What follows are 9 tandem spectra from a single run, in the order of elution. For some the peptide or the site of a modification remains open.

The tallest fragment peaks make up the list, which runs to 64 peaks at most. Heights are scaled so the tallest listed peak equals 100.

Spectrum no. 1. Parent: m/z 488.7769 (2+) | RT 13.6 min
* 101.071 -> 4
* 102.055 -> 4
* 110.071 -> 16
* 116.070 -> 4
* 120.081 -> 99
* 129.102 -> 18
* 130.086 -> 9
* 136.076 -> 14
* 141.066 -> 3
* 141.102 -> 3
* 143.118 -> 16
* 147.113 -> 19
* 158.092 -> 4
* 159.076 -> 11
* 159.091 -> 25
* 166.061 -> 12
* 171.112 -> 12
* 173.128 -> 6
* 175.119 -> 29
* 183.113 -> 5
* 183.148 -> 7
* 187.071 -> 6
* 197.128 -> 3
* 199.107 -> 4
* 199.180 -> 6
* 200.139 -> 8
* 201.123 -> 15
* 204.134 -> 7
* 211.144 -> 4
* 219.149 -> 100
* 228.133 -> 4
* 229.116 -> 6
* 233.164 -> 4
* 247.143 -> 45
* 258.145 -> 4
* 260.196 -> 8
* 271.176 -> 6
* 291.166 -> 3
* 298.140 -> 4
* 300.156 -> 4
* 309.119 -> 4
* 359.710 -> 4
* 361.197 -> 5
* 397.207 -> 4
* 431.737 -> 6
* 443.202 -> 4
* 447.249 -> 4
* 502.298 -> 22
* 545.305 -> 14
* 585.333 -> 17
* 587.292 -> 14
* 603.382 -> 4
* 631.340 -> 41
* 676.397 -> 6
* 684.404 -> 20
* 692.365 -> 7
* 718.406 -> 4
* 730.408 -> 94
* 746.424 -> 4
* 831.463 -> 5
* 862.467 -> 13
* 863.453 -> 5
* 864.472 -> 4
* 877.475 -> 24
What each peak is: 219.149: a2, 120.081: Imm-F, 730.408: y6, 247.143: b2, 631.340: y5, 175.119: y1, 877.475: y7, 502.298: y4, 201.123: internal-VE-CO, 271.176: y2-NH3, 229.116: internal-VE, 158.092: y1-NH3, 102.055: Imm-E
Candidate sequences:
#1 VFVES(+27.99)VLR, strong, 90%
Chemical formula: C45H73N11O13
Calculated mass: 975.5389 Da
Order not shown by the fragments: S5-L7

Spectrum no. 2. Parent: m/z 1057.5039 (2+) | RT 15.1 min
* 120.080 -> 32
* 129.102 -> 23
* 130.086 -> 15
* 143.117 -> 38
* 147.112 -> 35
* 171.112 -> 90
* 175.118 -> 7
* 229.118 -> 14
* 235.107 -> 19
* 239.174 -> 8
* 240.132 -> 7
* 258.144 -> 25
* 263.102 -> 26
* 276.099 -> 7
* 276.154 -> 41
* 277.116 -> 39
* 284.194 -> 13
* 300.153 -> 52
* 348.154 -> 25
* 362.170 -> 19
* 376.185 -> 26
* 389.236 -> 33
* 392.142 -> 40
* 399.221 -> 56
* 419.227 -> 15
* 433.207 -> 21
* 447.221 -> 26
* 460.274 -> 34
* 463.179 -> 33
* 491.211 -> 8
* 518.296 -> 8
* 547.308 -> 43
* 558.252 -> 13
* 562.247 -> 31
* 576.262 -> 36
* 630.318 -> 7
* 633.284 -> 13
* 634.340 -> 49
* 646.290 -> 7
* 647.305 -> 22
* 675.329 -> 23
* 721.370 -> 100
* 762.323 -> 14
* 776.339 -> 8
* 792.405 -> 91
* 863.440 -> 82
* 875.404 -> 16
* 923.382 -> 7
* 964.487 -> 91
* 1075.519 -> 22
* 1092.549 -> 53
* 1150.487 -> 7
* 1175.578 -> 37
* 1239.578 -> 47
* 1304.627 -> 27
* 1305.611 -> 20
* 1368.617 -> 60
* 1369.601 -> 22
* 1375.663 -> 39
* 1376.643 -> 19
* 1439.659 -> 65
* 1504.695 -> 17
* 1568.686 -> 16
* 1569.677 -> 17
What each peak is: 721.370: y7, 792.405: y8, 964.487: y10, 171.112: b2, 863.440: y9, 1439.659: y14, 1368.617: y13, 399.221: b4, 1092.549: y11, 300.153: internal-ALD, 634.340: y6, 1239.578: y12, 547.308: y5, 276.154: y2, 392.142: internal-DFE, 277.116: internal-FE, 1375.663: y14-CH4SO, 143.117: a2, 1175.578: y12-CH4SO, 147.112: y1, 460.274: y4, 389.236: y3, 463.179: internal-DFEA, 120.080: Imm-F, 1304.627: y13-CH4SO, 263.102: internal-DF, 447.221: internal-ALDF, 376.185: internal-LDF, 258.144: y2-H2O, 348.154: internal-FEA, 675.329: b6, 129.102: y1-H2O, 1075.519: y11-NH3, 235.107: internal-DF-CO, 1569.677: y15 isotope, 1504.695: y15-CH4SO, 875.404: b8, 1568.686: y15, 130.086: y1-NH3, 229.118: internal-LD, 284.194: b3, 776.339: y15-NH3(2+), 1150.487: b10, 276.099: internal-M(+15.99)Q
Candidate sequences:
#1 VALDFEAEM(+15.99)QTAASSSALEK, very strong, 99%
Chemical formula: C89H144N22O35S
Calculated mass: 2112.9885 Da
Order not shown by the fragments: V1-A2

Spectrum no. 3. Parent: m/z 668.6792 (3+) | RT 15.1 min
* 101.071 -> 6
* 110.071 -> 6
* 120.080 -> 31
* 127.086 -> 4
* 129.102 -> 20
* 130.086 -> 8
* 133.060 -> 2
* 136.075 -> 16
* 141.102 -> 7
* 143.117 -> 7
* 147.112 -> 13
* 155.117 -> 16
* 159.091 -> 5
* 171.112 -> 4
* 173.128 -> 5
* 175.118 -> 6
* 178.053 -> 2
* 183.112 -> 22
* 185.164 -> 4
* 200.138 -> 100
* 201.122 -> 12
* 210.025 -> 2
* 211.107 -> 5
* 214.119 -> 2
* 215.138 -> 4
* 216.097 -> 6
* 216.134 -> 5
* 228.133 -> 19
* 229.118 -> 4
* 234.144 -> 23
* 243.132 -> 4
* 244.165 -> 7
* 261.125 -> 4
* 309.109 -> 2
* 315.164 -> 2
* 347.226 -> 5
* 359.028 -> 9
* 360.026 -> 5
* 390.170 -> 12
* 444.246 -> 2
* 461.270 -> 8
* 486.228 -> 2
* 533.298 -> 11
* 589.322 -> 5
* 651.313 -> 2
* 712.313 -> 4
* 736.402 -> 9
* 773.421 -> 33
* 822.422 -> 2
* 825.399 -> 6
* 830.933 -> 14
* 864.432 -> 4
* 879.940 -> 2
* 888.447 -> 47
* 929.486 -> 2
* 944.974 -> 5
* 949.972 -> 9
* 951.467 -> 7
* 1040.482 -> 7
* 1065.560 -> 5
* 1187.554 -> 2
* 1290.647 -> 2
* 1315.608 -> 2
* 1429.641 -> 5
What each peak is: 200.138: a2, 888.447: y15(2+), 773.421: y13(2+), 120.080: Imm-F, 234.144: y2, 183.112: internal-IS-H2O, 129.102: y1-H2O, 228.133: b2, 830.933: y14(2+), 147.112: y1, 201.122: internal-IS, 736.402: y6, 130.086: y1-NH3, 461.270: y4, 216.097: internal-SQ, 101.071: Imm-Q, 347.226: y3, 216.134: y2-H2O, 589.322: y5, 211.107: b2-NH3, 173.128: internal-IS-CO, 215.138: internal-EI-CO, 243.132: internal-EI, 229.118: internal-LD, 486.228: internal-DDVR, 822.422: y14-NH3(2+), 315.164: a3, 879.940: y15-NH3(2+), 444.246: y4-NH3
Candidate sequences:
#1 NLDDVRPEISQFQNISK with an M+1 precursor, very strong, 99%
Chemical formula: C86H139N25O30
Calculated mass: 2002.0120 Da
Order not shown by the fragments: N1-L2, V5-Q11

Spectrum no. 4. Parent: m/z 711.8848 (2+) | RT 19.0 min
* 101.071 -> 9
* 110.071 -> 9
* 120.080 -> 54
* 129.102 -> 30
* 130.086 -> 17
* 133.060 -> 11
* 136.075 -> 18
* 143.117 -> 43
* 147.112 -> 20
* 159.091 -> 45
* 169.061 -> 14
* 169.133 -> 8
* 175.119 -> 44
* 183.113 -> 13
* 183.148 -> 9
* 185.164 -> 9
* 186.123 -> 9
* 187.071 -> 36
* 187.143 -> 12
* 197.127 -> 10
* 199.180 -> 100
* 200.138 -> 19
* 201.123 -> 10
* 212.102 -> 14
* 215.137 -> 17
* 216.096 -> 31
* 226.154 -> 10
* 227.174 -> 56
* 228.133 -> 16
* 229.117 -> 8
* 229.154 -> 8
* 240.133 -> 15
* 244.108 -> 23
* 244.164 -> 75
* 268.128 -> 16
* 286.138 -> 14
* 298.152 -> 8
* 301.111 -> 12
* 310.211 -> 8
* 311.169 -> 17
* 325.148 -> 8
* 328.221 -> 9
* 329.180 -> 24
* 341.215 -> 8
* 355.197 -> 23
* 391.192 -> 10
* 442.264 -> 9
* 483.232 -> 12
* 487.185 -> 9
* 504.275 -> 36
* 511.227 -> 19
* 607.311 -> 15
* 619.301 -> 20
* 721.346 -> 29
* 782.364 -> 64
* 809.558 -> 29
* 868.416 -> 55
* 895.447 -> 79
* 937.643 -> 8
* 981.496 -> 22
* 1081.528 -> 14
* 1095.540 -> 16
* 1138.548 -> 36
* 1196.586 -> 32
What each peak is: 199.180: a2, 244.164: y2, 227.174: b2, 868.416: y7, 120.080: Imm-F, 1196.586: y10, 129.102: y1-H2O, 721.346: y6, 329.180: internal-LTN, 355.197: y3-H2O, 981.496: y8, 147.112: y1, 311.169: internal-LTN-H2O, 130.086: y1-NH3, 1095.540: y9, 607.311: y5, 226.154: y2-H2O, 442.264: b4, 328.221: b3, 310.211: b3-H2O
Candidate sequences:
#1 ILTNLFNSFQ(+0.98)PK, strong, 95%
Chemical formula: C67H103N15O19
Calculated mass: 1421.7555 Da
Order not shown by the fragments: S8-Q10

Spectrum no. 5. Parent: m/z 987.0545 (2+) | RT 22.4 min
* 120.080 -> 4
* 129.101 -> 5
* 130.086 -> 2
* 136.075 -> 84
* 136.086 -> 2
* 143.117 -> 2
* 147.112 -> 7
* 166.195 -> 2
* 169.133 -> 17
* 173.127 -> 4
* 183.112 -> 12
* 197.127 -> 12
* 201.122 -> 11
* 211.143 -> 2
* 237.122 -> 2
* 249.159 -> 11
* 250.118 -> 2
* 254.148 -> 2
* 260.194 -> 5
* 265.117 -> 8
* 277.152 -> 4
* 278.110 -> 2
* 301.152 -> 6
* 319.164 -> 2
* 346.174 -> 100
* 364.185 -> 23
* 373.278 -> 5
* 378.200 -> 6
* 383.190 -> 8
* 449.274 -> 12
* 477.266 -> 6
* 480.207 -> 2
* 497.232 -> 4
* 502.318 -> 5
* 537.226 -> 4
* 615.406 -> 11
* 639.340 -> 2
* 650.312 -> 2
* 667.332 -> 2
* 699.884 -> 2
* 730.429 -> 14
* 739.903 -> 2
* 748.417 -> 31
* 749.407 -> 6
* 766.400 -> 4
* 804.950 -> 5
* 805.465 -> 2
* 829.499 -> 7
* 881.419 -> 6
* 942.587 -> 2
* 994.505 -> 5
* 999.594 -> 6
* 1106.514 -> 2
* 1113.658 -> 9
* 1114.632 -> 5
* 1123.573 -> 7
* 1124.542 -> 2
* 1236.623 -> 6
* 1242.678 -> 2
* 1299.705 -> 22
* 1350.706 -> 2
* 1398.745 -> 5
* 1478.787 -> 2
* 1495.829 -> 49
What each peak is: 346.174: b3-H2O, 136.075: Imm-Y, 1495.829: y14, 748.417: y14(2+), 364.185: b3, 1299.705: y12, 169.133: internal-PV-CO, 730.429: y6, 197.127: internal-PV, 449.274: a4, 183.112: b2-H2O, 201.122: b2, 615.406: y5, 249.159: internal-YL-CO, 1113.658: y10, 265.117: internal-TY, 383.190: internal-PVGE, 829.499: y7, 147.112: y1, 378.200: internal-TYL, 477.266: b4, 999.594: y9, 373.278: y3, 260.194: y2, 804.950: y15(2+), 502.318: y4, 129.101: y1-H2O, 277.152: internal-YL, 173.127: a2, 497.232: internal-PVGEN, 130.086: y1-NH3, 237.122: internal-TY-CO, 739.903: y14-NH3(2+), 1478.787: y14-NH3, 254.148: internal-PVG, 1242.678: b12, 211.143: internal-LP, 942.587: y8, 699.884: y13(2+)
Candidate sequences:
#1 VTYLPVGENGLVDLELLK with an M+1 precursor, very strong, 99%
Chemical formula: C91H150N20O28
Calculated mass: 1971.0928 Da
Order not shown by the fragments: V1-T2, G7-E8

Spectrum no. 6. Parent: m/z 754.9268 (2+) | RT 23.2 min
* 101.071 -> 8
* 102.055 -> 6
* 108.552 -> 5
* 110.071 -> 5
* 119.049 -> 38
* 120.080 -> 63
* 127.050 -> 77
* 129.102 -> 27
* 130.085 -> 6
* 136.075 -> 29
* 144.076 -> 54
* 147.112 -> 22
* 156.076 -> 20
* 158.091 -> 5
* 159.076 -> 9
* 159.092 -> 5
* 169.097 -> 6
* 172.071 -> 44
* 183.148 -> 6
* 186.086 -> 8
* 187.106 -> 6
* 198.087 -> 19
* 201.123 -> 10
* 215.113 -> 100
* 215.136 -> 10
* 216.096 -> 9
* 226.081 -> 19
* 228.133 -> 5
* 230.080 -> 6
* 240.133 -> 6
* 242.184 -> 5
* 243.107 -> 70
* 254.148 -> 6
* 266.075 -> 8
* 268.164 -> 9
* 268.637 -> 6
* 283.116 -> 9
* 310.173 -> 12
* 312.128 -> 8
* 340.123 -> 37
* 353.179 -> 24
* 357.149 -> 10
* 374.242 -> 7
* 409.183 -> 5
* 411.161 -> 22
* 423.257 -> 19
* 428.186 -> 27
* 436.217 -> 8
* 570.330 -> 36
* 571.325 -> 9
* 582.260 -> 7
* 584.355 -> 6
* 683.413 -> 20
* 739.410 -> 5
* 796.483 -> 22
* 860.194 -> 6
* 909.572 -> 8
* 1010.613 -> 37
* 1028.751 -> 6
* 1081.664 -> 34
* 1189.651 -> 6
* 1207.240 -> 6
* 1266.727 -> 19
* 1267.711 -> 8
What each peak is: 215.113: a2, 243.107: b2, 120.080: Imm-F, 144.076: a1, 172.071: b1, 1010.613: y8, 340.123: b3-NH3, 570.330: y4, 1081.664: y9, 136.075: Imm-Y, 428.186: b4, 129.102: y1-H2O, 147.112: y1, 411.161: b4-NH3, 796.483: y6, 683.413: y5, 226.081: b2-NH3, 423.257: y3, 1266.727: y11, 310.173: y2, 357.149: b3, 215.136: internal-TI, 909.572: y7, 186.086: internal-AN, 582.260: b6-H2O, 374.242: internal-LLF, 130.085: y1-NH3, 158.091: internal-AN-CO
Candidate sequences:
#1 (+57.02)-NANAATILLFLYK, weak, 50%

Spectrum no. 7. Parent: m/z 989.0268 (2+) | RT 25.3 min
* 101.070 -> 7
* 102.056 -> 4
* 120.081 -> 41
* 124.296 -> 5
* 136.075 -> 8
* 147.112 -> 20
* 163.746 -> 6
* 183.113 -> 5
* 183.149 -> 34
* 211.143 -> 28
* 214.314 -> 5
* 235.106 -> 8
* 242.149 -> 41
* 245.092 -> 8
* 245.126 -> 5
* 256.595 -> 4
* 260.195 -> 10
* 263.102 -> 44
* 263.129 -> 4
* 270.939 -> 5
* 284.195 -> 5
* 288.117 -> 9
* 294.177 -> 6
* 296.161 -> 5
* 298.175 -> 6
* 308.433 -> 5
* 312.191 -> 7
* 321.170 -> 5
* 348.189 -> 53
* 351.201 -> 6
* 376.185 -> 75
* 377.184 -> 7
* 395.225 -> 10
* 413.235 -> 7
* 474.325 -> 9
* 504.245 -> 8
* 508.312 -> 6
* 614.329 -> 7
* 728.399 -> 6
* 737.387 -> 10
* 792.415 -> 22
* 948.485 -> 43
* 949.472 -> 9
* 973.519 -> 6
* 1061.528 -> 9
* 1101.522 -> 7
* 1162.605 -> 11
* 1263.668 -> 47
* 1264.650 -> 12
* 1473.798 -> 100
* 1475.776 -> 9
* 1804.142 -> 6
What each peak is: 1473.798: y13, 376.185: b3, 348.189: a3, 1263.668: y11, 263.102: b2, 948.485: y8, 242.149: internal-IQ, 120.081: Imm-F, 183.149: internal-PI-CO, 211.143: internal-PI, 792.415: y14-H2O(2+), 147.112: y1, 1162.605: y10, 260.195: y2, 474.325: y4, 235.106: a2, 504.245: b4, 245.092: b2-H2O, 413.235: internal-PITT, 101.070: Imm-Q, 312.191: internal-PIT, 728.399: y13-H2O(2+)
Candidate sequences:
#1 (+27.99)-SFIQPITTLSEEETLLK, moderate, 65%
#2 S(+27.99)FIQPITTLSEEETLLK, very weak, 20%
Positional isomers that this scan does not fully resolve.

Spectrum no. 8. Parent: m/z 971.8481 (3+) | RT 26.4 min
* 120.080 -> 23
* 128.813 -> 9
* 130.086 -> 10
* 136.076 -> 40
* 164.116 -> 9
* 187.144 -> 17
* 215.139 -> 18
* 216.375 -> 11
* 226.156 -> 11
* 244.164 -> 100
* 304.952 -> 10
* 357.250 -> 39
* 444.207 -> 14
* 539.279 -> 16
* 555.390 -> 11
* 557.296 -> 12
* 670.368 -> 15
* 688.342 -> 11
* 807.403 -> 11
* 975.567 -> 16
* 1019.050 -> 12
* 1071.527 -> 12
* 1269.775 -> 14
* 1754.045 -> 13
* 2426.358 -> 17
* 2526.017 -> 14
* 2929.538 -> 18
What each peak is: 244.164: y2, 136.076: Imm-Y, 357.250: y3, 120.080: Imm-F, 215.139: b2, 187.144: a2, 539.279: b5-H2O, 670.368: b6, 444.207: b4, 1071.527: b10, 557.296: b5, 226.156: y2-H2O, 555.390: y5, 130.086: y1-NH3
Candidate sequences:
#1 TLNDLITADNIVQTDYFTTAFVVIPK with an M+1 precursor, strong, 90%
Chemical formula: C134H210N30O42
Calculated mass: 2911.5219 Da
Order not shown by the fragments: T1-L2, N3-D4, T7-N10, I11-F21, P25-K26

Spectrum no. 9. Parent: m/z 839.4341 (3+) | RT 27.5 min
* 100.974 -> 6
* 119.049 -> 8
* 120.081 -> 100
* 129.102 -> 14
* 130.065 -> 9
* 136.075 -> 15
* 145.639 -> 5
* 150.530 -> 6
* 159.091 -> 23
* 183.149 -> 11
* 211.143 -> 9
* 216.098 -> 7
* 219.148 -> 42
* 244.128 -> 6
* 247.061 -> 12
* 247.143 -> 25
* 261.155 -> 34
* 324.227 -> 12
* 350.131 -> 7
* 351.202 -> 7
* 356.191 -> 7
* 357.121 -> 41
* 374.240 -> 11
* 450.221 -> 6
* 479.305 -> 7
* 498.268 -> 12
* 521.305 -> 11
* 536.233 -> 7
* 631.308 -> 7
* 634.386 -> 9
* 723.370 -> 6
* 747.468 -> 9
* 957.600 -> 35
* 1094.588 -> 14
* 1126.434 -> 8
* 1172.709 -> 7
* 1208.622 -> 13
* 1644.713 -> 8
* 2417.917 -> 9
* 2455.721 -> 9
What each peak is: 120.081: Imm-F, 219.148: a2, 957.600: y8, 261.155: y2, 247.143: b2, 159.091: Imm-W, 129.102: y1-H2O, 324.227: internal-PII, 183.149: internal-PI-CO, 374.240: y3, 521.305: y4, 211.143: internal-PI, 747.468: y6, 634.386: y5, 479.305: y8(2+), 216.098: internal-NT, 1172.709: y10, 350.131: internal-FSD, 244.128: y2-NH3
Candidate sequences:
#1 VFSDVC(+57.02)N(+0.98)SWFVNTPIILFLNK with an M+2 precursor, weak, 45%
#2 VFSDVC(+57.02)NSWFVNTPIILFLNK with an M+3 precursor, weak, 40%
The 1 Da shift has two readings: isotope or deamidation.

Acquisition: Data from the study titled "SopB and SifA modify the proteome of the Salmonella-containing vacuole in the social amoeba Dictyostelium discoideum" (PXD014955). The study's record names Dictyostelium discoideum and Salmonella enterica subsp. enterica serovar Typhimurium str. 14028S. The sample was digested using trypsin. Instrument = Q Exactive; fragmentation = HCD.